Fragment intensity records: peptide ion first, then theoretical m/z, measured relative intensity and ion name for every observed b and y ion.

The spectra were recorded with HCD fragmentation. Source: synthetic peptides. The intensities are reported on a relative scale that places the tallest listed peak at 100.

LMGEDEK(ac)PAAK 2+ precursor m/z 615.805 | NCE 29
147.11	4	y1
218.15	3	y2
245.13	20	b2
289.19	2	y3
302.15	6	b3
386.24	38	y4
400.71	1	y7^2
431.20	2	b4
493.74	3	y9^2
546.22	2	b5
556.35	11	y5
559.26	17	y10^2
685.39	10	y6
800.41	22	y7
845.37	2	b7
929.46	7	y8
986.48	100	y9
1117.52	12	y10

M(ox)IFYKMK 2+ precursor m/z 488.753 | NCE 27
147.11	20	y1
261.13	24	b2
278.15	11	y2
358.69	2	y5^2
406.25	12	y3
408.20	13	b3
569.31	24	y4
571.26	4	b4
699.35	4	b5
716.38	100	y5
829.46	12	y6

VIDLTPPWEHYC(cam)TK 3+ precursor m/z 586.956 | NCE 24
147.11	7	y1
213.16	18	b2
328.19	10	b3
408.19	1	y3
441.27	1	b4
542.32	2	b5
560.75	4	y8^2
609.27	100	y9^2
659.80	25	y10^2
708.31	2	y5
716.34	5	y11^2
773.85	61	y12^2
830.40	5	y13^2
1120.49	5	y8
1217.54	10	y9

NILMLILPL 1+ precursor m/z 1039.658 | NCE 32
228.13	34	b2
229.15	19	y2
341.22	100	b3
472.26	90	b4
585.34	87	b5
698.43	31	b6
811.51	9	b7

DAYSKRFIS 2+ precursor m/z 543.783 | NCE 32
106.05	13	y1
187.07	25	b2
219.13	3	y2
261.66	2	y4^2
325.70	1	y5^2
350.13	9	b3
361.19	4	b6^2
366.20	2	y3
369.22	14	y6^2
434.72	7	b7^2
437.17	3	b4
450.75	57	y7^2
486.27	78	y8^2
491.26	13	b8^2
522.30	16	y4
650.40	24	y5
721.36	5	b6
737.43	100	y6
868.43	4	b7
900.49	100	y7
971.53	25	y8
981.52	2	b8

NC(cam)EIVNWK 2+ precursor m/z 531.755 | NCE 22
147.11	8	y1
275.08	73	b2
333.19	15	y2
404.12	30	b3
447.24	35	y3
474.73	43	y7^2
517.21	21	b4
546.30	56	y4
616.28	9	b5
659.39	53	y5
730.32	3	b6
788.43	100	y6
916.40	3	b7
948.46	4	y7

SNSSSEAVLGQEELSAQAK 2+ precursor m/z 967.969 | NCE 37
147.11	14	y1
202.08	89	b2
218.15	38	y2
289.11	37	b3
346.21	34	y3
417.25	59	y4
463.18	6	b5
504.28	100	y5
592.22	11	b6
617.36	49	y6
663.26	12	b7
746.40	29	y7
762.33	7	b8
875.45	27	y8
1003.51	12	y9
1060.53	93	y10
1173.61	68	y11
1272.68	23	y12
1343.72	18	y13

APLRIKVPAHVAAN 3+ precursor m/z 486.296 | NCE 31
133.06	94	y1
169.10	10	b2
204.10	27	y2
275.14	5	y3
276.19	2	b5^2
340.18	19	y7^2
340.23	14	b6^2
374.20	2	y4
389.77	89	b7^2
438.28	9	b4
473.81	7	b9^2
511.26	8	y5
542.34	100	b10^2
551.37	6	b5
582.30	4	y6
591.88	44	b11^2
627.40	61	b12^2
644.90	6	y12^2
662.91	39	b13^2
679.35	45	y7
679.46	44	b6
693.42	14	y13^2
778.53	24	b7
946.62	3	b9

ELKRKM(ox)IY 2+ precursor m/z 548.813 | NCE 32
182.08	40	y1
243.13	6	b2
295.17	36	y2
401.73	18	b6^2
427.75	30	y6^2
458.28	100	b7^2
484.29	54	y7^2
527.33	9	b4
655.42	39	b5
726.40	28	y5
802.46	19	b6
854.49	52	y6

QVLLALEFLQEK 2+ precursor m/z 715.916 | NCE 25
147.11	3	y1
228.13	41	b2
276.16	7	y2
341.22	34	b3
404.21	12	y3
454.30	12	b4
517.30	11	y4
525.34	12	b5
545.81	4	y9^2
602.35	4	y10^2
638.42	3	b6
664.37	25	y5
767.47	3	b7
793.41	43	y6
906.49	65	y7
914.53	4	b8
977.53	100	y8
1027.62	2	b9
1090.61	52	y9
1203.70	74	y10
1302.77	2	y11

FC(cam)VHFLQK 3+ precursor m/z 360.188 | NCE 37
147.11	100	y1
272.62	9	b4^2
275.17	46	y2
308.11	43	b2
336.70	46	y5^2
388.26	61	y3
407.17	11	b3
466.24	4	y7^2
535.32	45	y4
544.23	98	b4
672.38	23	y5
691.30	4	b5

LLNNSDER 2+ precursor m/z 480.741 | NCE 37
175.12	42	y1
227.18	17	b2
304.16	78	y2
419.19	4	y3
506.22	14	y4
620.26	22	y5
734.31	100	y6
847.39	28	y7

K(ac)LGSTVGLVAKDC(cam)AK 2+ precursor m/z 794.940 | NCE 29
147.11	9	y1
218.15	6	y2
284.20	57	b2
341.22	56	b3
378.18	20	y3
428.25	14	b4
493.21	23	y4
529.30	4	b5
621.30	21	y5
624.83	4	y12^2
628.37	3	b6
653.35	43	y13^2
692.34	49	y6
709.89	18	y14^2
791.41	36	y7
904.49	11	y8
961.51	95	y9
1060.58	45	y10
1161.63	32	y11
1211.70	6	b12
1248.66	20	y12
1305.68	100	y13
1418.77	5	y14